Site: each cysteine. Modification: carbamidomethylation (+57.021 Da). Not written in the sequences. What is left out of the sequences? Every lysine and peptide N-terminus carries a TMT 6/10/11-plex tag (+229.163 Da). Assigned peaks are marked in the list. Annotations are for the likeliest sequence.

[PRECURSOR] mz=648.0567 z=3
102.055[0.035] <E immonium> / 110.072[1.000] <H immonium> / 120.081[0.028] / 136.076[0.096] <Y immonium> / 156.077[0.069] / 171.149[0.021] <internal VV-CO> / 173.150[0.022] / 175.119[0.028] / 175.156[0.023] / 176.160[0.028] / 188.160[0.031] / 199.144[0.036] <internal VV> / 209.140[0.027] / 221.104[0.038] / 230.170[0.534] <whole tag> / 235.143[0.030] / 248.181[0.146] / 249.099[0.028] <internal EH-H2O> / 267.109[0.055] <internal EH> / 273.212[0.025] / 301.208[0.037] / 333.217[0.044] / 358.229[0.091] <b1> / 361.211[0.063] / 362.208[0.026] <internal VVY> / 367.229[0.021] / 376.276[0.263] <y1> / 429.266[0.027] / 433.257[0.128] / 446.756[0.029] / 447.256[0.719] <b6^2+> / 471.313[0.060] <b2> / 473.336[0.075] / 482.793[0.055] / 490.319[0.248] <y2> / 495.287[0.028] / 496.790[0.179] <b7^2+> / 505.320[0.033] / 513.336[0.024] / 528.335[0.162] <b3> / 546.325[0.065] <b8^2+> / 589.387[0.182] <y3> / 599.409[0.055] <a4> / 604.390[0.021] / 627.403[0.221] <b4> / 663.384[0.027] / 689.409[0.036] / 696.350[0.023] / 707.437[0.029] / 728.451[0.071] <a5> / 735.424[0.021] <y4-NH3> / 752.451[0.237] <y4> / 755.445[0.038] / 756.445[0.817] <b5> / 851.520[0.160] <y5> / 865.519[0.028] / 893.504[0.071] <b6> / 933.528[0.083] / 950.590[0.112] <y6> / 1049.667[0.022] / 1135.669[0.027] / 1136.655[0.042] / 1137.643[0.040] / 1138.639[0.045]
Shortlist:
1. QIGVEHVVVYVNK: 99%
Modifications: only the fixed ones
Molecular formula: C84[13C]8H150N20[15N]2O23
Protein: Elongation factor Tu, mitochondrial (TUFM, P49411)
Position in protein: 173-185
Observed mass: 1941.148 Da

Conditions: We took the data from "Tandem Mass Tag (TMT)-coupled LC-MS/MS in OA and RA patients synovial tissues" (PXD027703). The sample derives from Homo sapiens. Sample conditions: run type: fraction series; material: synovial tissue; mixed groups: rheumatoid arthritis pools and osteoarthritis pools; extract: high pH reversed-phase peptide fraction. Enzyme used for proteolysis: trypsin. Acquisition details: instrument Q Exactive, fragmentation HCD.